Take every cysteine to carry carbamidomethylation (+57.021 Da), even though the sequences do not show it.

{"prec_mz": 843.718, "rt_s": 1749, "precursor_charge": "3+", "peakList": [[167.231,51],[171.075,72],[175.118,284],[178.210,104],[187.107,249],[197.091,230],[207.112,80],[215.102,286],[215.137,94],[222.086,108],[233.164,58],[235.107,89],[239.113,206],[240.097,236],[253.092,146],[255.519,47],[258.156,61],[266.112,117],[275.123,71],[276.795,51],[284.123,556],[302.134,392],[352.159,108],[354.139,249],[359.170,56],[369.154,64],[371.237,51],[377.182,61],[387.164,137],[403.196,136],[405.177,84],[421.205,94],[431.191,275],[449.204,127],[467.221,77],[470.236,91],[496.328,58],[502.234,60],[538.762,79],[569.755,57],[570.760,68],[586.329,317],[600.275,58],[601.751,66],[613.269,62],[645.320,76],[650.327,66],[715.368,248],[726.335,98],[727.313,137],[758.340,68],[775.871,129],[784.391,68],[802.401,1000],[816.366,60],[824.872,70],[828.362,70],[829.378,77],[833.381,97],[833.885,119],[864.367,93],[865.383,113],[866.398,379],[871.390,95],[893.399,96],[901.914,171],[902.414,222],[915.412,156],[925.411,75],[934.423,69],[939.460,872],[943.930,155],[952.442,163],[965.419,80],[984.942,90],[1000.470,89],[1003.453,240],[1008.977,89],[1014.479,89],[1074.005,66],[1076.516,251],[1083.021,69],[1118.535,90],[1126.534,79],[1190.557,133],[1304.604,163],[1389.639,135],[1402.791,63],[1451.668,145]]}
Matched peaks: [(175.118, "y1"), (187.107, "a2"), (197.091, "b2-H2O"), (215.102, "b2"), (258.156, "y2-CH4SO"), (284.123, "b3-H2O"), (302.134, "b3"), (352.159, "int(HDV)"), (354.139, "int(THD)"), (371.237, "y3-CH4SO"), (421.205, "a4"), (431.191, "b4-H2O"), (449.204, "b4"), (467.221, "int(LTHD)"), (470.236, "y8-CH4SO²⁺"), (502.234, "y8²⁺"), (538.762, "y9-CH4SO²⁺"), (570.760, "y9²⁺"), (586.329, "y5-CH4SO"), (645.320, "b6-H2O"), (650.327, "y5"), (715.368, "y6-CH4SO"), (726.335, "y12-CH4SO²⁺"), (758.340, "y12²⁺"), (802.401, "y7-CH4SO"), (833.381, "y14-CH4SO²⁺"), (833.885, "y14-CH4SO²⁺+i"), (865.383, "y14²⁺"), (866.398, "y7"), (915.412, "b8"), (925.411, "y15-NH3²⁺"), (939.460, "y8-CH4SO"), (1003.453, "y8"), (1014.479, "b9"), (1076.516, "y9-CH4SO"), (1190.557, "y10-CH4SO"), (1304.604, "y11-CH4SO"), (1389.639, "b12"), (1451.668, "y12-CH4SO")]
Assignment: (+26)-TSSFLTHDVFNNHHSESQLM(ox)R
Probability correct: 0.90
Calculated mass: 2528.1503 Da | Matched intensity: 63% | Taxon: Flavobacterium johnsoniae | Observed mass: 2528.132 Da

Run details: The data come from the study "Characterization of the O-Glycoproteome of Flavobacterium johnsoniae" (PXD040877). The sample was prepared from Flavobacterium johnsoniae UW101. Sample conditions: strain: UW101; material: soluble fraction; extract: SDS-PAGE gel bands, trypsin digest. The peptides come from proteins digested with trypsin. MS/MS acquired on Orbitrap Fusion Lumos.